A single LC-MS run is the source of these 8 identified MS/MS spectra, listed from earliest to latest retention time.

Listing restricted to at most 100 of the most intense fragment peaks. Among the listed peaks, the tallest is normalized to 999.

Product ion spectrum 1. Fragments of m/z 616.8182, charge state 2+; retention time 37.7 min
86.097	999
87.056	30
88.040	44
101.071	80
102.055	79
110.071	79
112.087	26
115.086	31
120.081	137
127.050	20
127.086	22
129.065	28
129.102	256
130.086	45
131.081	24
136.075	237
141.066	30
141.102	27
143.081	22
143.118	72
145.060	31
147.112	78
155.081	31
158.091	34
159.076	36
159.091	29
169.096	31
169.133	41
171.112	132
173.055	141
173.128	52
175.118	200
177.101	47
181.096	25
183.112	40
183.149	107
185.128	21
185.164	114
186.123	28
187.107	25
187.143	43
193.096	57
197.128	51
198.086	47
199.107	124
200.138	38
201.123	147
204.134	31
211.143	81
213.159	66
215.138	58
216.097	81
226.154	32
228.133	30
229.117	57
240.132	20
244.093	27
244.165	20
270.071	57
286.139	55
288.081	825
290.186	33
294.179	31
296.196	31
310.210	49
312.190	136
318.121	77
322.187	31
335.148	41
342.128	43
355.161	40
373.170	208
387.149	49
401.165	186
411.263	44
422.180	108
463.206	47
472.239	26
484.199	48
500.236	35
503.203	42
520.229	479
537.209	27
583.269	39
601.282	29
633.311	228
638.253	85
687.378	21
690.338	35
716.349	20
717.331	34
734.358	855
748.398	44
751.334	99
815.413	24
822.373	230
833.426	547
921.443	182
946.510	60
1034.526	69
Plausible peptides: {"TPIVALTDSC(cam)R": 0.99}
Modified residues: carbamidomethylation on C10
Intensity explained: 28%
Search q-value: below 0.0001
From protein: Uncharacterized protein (PTTT1_LOCUS1424, A0A8J9SUD2)
Species: Phaeodactylum tricornutum
Measured neutral mass: 1231.622 Da
Labelled peaks: {"86.10": "imm. L/I", "88.04": "imm. D", "112.09": "imm. R-NH3", "158.09": "y1-NH3", "171.11": "a2", "175.12": "y1", "181.10": "b2-H2O", "199.11": "b2", "294.18": "b3-H2O", "310.21": "PIV internal", "312.19": "b3", "318.12": "y2-NH3", "335.15": "y2", "411.26": "b4", "422.18": "y3", "537.21": "y4", "638.25": "y5", "751.33": "y6", "822.37": "y7", "921.44": "y8", "1034.53": "y9"}

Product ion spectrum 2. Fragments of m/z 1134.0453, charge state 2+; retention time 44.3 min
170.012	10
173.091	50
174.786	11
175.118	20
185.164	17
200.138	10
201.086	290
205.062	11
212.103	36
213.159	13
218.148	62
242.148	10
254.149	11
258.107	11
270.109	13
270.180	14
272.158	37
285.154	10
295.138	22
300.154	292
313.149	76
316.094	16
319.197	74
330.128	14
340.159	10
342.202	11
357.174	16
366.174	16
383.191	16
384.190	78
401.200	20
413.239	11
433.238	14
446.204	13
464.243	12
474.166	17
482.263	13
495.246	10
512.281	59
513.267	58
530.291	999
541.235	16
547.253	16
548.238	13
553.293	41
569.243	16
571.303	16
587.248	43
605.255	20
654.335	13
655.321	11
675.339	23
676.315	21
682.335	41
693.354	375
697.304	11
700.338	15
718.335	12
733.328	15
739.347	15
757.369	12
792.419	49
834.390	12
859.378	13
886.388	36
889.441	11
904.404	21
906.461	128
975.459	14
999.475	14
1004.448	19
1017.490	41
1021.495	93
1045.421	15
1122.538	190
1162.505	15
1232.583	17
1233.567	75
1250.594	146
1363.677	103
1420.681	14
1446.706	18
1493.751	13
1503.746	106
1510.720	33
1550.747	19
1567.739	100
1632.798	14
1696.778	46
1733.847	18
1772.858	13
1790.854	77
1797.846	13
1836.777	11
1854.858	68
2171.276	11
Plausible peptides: {"AEVLGTEGM(ox)IQTDNVYPNTAK": 0.99}
Modified residues: oxidation on M9
Intensity explained: 85%
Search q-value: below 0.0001
From protein: Myo-inositol 2-dehydrogenase putative (PHATR_3639, B5Y3B2)
Species: Phaeodactylum tricornutum
Measured neutral mass: 2266.076 Da
Labelled peaks: {"173.09": "a2", "185.16": "VL-CO internal", "200.14": "y2-H2O", "201.09": "b2", "205.06": "GM(ox) internal", "212.10": "PN internal", "213.16": "VL internal", "218.15": "y2", "242.15": "IQ internal", "270.18": "VLG internal", "272.16": "a3", "295.14": "PNT-H2O internal", "300.15": "b3", "313.15": "PNT internal", "319.20": "y3", "342.20": "EVL internal", "401.20": "LGTE internal", "413.24": "b4", "433.24": "y4", "446.20": "GM(ox)IQ internal", "512.28": "y5-H2O", "513.27": "y5-NH3", "530.29": "y5", "553.29": "b6-H2O", "571.30": "b6", "675.34": "y6-H2O", "682.34": "y12++", "693.35": "y6", "700.34": "b7", "757.37": "b8", "792.42": "y7", "886.39": "b9-H2O", "889.44": "y8-NH3", "904.40": "b9", "906.46": "y8", "975.46": "y18-H2O++", "999.48": "b10-H2O", "1017.49": "b10", "1021.50": "y9", "1122.54": "y10", "1232.58": "y11-H2O", "1233.57": "y11-NH3", "1250.59": "y11", "1363.68": "y12", "1446.71": "y13-CH4SO", "1503.75": "y14-CH4SO", "1510.72": "y13", "1567.74": "y14", "1696.78": "y15", "1790.85": "y17-CH4SO", "1797.85": "y16", "1854.86": "y17"}

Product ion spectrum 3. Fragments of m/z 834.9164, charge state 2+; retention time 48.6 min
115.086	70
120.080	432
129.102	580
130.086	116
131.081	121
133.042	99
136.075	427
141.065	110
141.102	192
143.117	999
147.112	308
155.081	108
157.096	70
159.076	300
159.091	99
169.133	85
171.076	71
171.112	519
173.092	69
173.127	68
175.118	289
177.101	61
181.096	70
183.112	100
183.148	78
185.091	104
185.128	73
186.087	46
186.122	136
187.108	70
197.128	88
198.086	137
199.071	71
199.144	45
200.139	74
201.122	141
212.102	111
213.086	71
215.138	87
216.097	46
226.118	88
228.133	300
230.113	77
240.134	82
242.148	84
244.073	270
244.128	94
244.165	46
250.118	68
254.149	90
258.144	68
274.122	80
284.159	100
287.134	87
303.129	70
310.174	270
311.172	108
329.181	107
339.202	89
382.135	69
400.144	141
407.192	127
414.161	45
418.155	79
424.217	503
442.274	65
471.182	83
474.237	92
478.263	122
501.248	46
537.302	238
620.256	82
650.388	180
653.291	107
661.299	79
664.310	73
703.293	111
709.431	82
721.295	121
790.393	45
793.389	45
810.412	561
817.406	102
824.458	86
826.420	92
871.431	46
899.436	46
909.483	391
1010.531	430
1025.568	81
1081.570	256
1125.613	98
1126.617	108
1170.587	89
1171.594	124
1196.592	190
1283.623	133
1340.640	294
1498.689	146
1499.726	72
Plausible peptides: {"AVGTGSDATVC(cam)LLNYK": 0.99}
Modified residues: carbamidomethylation on C11
Intensity explained: 61%
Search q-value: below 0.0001
From protein: PAS domain-containing protein (PHATRDRAFT_15977, B7GAN3)
Species: Phaeodactylum tricornutum
Measured neutral mass: 1667.818 Da
Labelled peaks: {"129.10": "y1-H2O", "130.09": "y1-NH3", "131.08": "GT-CO internal", "133.04": "imm. C(cam)", "136.08": "imm. Y", "141.07": "GT-H2O internal", "143.12": "a2", "147.11": "y1", "155.08": "AT-H2O internal", "157.10": "VG internal", "159.08": "GT internal", "171.11": "b2", "173.09": "AT internal", "173.13": "TV-CO internal", "183.11": "TV-H2O internal", "198.09": "GTG-H2O internal", "200.14": "a3", "201.12": "TV internal", "216.10": "GTG internal", "228.13": "b3", "240.13": "VGT-H2O internal", "258.14": "VGT internal", "274.12": "C(cam)L internal", "303.13": "GTGS internal", "310.17": "y2", "311.17": "b4-H2O", "329.18": "b4", "407.19": "y3-NH3", "424.22": "y3", "474.24": "TVC(cam)L internal", "501.25": "C(cam)LLN internal", "537.30": "y4", "650.39": "y5", "790.39": "y15-H2O++", "793.39": "y6-NH3", "810.41": "y6", "909.48": "y7", "1010.53": "y8", "1081.57": "y9", "1196.59": "y10", "1283.62": "y11", "1340.64": "y12"}

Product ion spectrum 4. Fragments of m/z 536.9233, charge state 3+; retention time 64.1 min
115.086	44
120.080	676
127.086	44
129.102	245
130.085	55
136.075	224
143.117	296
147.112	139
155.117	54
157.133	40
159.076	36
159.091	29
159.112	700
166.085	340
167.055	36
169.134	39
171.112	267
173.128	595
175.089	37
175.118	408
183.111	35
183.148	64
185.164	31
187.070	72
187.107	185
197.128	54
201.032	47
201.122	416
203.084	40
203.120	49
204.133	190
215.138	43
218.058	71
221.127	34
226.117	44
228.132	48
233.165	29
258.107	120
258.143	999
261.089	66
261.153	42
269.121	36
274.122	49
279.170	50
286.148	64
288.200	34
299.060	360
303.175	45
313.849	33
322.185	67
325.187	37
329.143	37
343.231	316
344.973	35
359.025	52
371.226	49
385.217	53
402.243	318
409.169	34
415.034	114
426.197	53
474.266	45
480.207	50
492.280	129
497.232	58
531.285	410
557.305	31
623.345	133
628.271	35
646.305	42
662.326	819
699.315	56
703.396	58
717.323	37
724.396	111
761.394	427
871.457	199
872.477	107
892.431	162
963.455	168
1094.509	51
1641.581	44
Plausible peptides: {"SVGEAAMAMVMEVQR": 0.99}
Modified residues: none
Intensity explained: 34%
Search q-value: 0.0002
From protein: H(+)-exporting diphosphatase (PHATR_21183, B5Y460)
Species: Phaeodactylum tricornutum
Measured neutral mass: 1607.748 Da
Labelled peaks: {"159.11": "a2", "175.12": "y1", "187.11": "b2", "226.12": "b3-H2O", "258.11": "GEA internal", "274.12": "AAM internal", "286.15": "y2-NH3", "303.18": "y2", "329.14": "GEAA internal", "385.22": "y3-NH3", "402.24": "y3", "426.20": "b5-H2O", "497.23": "b6-H2O", "531.29": "y4", "628.27": "b7-H2O", "662.33": "y5", "699.32": "b8-H2O", "717.32": "b8", "761.39": "y6", "892.43": "y7", "1094.51": "y9"}

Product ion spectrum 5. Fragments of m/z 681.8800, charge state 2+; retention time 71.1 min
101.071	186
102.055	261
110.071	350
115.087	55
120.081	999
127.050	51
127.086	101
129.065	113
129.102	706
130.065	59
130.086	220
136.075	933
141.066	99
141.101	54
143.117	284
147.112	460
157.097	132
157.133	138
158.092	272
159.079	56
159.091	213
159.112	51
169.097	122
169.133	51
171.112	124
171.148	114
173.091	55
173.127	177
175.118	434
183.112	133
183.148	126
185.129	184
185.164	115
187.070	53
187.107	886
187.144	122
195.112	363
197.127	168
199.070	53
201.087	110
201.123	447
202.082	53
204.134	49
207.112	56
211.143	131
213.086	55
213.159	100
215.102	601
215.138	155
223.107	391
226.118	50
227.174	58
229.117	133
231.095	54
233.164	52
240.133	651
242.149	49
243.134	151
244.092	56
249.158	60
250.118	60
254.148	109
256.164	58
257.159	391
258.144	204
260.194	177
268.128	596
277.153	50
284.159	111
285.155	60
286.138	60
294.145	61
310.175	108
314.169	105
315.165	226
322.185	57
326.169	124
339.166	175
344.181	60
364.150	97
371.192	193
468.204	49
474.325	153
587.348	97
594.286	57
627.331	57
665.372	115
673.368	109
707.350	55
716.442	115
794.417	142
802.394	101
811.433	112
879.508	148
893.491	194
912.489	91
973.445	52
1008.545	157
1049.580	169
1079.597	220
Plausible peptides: {"DVVGVVELELYK": 0.99}
Modified residues: none
Intensity explained: 29%
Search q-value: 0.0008
From protein: Argininosuccinate synthase (PTTT1_LOCUS7083, A0A8J9SPG7)
Species: Phaeodactylum tricornutum
Measured neutral mass: 1361.745 Da
Labelled peaks: {"102.06": "imm. E", "129.10": "y1-H2O", "130.09": "y1-NH3", "136.08": "imm. Y", "147.11": "y1", "187.11": "a2", "215.10": "b2", "256.16": "VVG internal", "310.18": "y2", "314.17": "b3", "371.19": "b4", "673.37": "p-NH3++", "794.42": "y6", "893.49": "y7", "1049.58": "y9"}

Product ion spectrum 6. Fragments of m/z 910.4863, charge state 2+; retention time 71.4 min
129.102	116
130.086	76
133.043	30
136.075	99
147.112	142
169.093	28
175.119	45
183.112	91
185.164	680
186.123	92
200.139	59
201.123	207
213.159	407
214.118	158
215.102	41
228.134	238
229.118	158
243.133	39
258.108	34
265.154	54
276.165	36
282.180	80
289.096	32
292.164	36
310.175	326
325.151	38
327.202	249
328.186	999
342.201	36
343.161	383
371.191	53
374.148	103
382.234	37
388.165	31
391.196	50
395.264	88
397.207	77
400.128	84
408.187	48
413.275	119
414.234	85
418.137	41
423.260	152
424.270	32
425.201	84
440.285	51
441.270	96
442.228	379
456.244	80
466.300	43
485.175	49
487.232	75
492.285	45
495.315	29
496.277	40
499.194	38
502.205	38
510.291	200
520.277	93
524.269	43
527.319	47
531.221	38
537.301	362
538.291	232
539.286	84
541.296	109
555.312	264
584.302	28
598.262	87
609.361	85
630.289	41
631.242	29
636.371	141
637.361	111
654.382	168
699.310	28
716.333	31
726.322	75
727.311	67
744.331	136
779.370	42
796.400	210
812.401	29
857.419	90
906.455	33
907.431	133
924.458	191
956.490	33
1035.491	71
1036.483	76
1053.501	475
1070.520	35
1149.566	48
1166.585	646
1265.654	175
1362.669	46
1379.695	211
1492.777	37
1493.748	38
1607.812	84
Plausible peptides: {"LVDLNVIEQC(cam)VNLYK": 0.99}
Modified residues: carbamidomethylation on C10
Intensity explained: 80%
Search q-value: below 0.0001
From protein: Carbonic anhydrase (CA, Q945G8)
Species: Phaeodactylum tricornutum
Measured neutral mass: 1818.958 Da
Labelled peaks: {"129.10": "y1-H2O", "130.09": "y1-NH3", "133.04": "imm. C(cam)", "136.08": "imm. Y", "147.11": "y1", "185.16": "a2", "186.12": "NV-CO internal", "200.14": "LN-CO internal", "201.12": "DL-CO internal", "213.16": "b2", "214.12": "NV internal", "215.10": "VD internal", "228.13": "LN internal", "229.12": "DL internal", "243.13": "IE internal", "258.11": "EQ internal", "289.10": "QC(cam) internal", "292.16": "y2-H2O", "310.18": "y2", "327.20": "LNV internal", "328.19": "b3", "342.20": "VIE internal", "343.16": "DLN internal", "371.19": "IEQ internal", "374.15": "C(cam)VN internal", "388.17": "QC(cam)V internal", "391.20": "NLY internal", "400.13": "EQC(cam)-H2O internal", "413.28": "a4", "418.14": "EQC(cam) internal", "423.26": "y3", "440.29": "LNVI internal", "441.27": "b4", "442.23": "VDLN internal", "456.24": "NVIE internal", "487.23": "C(cam)VNL internal", "502.21": "QC(cam)VN internal", "520.28": "y4-NH3", "527.32": "a5", "531.22": "IEQC(cam) internal", "537.30": "y4", "538.29": "b5-NH3", "555.31": "b5", "636.37": "y5", "654.38": "b6", "779.37": "y6-NH3", "796.40": "y6", "907.43": "y7-NH3", "924.46": "y7", "1035.49": "y8-H2O", "1036.48": "y8-NH3", "1053.50": "y8", "1149.57": "y9-NH3", "1166.59": "y9", "1265.65": "y10", "1362.67": "y11-NH3", "1379.70": "y11", "1492.78": "y12", "1607.81": "y13"}

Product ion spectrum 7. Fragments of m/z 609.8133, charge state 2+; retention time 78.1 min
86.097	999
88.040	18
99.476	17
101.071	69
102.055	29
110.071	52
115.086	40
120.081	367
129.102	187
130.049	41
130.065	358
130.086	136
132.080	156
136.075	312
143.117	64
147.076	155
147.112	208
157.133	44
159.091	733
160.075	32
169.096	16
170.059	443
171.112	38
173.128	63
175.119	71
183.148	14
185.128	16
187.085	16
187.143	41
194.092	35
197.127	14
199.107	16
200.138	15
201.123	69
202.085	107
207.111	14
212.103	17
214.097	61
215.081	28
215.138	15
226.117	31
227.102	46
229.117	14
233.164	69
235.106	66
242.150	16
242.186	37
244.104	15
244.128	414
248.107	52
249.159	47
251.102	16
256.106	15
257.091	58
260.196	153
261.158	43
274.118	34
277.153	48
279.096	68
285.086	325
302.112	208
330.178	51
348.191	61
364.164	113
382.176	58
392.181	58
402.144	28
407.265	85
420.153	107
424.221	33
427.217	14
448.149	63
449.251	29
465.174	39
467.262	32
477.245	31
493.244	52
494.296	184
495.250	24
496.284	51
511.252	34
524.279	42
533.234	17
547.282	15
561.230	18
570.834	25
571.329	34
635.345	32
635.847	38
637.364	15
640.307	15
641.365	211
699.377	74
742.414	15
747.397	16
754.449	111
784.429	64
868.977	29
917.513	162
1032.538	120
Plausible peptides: {"WDYLFSFIK": 0.99}
Modified residues: none
Intensity explained: 56%
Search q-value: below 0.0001
From protein: Malate synthase (MS, B7FYT9)
Species: Phaeodactylum tricornutum
Measured neutral mass: 1217.612 Da
Labelled peaks: {"86.10": "imm. L/I", "88.04": "imm. D", "120.08": "imm. F", "129.10": "y1-H2O", "130.09": "y1-NH3", "136.08": "imm. Y", "147.11": "y1", "159.09": "imm. W", "207.11": "FS-CO internal", "233.16": "LF-CO internal", "235.11": "FS internal", "242.19": "y2-H2O", "249.16": "YL-CO internal", "251.10": "DY-CO internal", "260.20": "y2", "261.16": "LF internal", "274.12": "a2", "277.15": "YL internal", "279.10": "DY internal", "302.11": "b2", "330.18": "LFS-H2O internal", "348.19": "LFS internal", "364.16": "FSF-H2O internal", "382.18": "FSF internal", "392.18": "DYL internal", "407.27": "y3", "424.22": "YLF internal", "465.17": "b3", "494.30": "y4", "511.25": "YLFS internal", "641.37": "y5", "754.45": "y6", "917.51": "y7", "1032.54": "y8"}

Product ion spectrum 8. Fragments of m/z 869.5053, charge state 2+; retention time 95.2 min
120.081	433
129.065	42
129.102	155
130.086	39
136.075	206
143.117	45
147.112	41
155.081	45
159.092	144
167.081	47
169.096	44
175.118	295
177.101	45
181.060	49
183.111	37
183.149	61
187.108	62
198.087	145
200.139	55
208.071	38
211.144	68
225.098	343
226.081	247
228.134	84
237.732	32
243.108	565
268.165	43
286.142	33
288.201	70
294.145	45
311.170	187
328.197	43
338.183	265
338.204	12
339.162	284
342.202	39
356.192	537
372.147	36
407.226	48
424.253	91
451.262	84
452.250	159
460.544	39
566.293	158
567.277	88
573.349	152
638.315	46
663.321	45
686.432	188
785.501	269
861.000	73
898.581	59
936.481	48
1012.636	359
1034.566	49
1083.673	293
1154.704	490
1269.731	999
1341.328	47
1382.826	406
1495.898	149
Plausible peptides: {"QNLIDAANIVIWVLR": 0.99}
Modified residues: none
Intensity explained: 76%
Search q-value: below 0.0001
From protein: ABC transporter domain-containing protein (PTTT1_LOCUS16744, A0A8J9X2W3)
Species: Phaeodactylum tricornutum
Measured neutral mass: 1736.996 Da
Labelled peaks: {"159.09": "imm. W", "175.12": "y1", "200.14": "NL-CO internal", "225.10": "b2-H2O", "226.08": "b2-NH3", "228.13": "NL internal", "243.11": "b2", "288.20": "y2", "328.20": "a3", "338.18": "b3-H2O", "339.16": "b3-NH3", "342.20": "LID internal", "356.19": "b3", "451.26": "b4-H2O", "452.25": "b4-NH3", "566.29": "b5-H2O", "567.28": "b5-NH3", "573.35": "y4", "638.32": "b6-NH3", "686.43": "y5", "785.50": "y6", "861.00": "p-NH3++", "898.58": "y7", "936.48": "b9-NH3", "1012.64": "y8", "1034.57": "b10-H2O", "1083.67": "y9", "1154.70": "y10", "1269.73": "y11", "1382.83": "y12", "1495.90": "y13"}

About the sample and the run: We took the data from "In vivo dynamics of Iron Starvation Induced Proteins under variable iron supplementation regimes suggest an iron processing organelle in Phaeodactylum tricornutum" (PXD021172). Sample from Phaeodactylum tricornutum. Conditions of this sample: material: cells. enzyme=trypsin. Instrument of acquisition: Q Exactive Plus.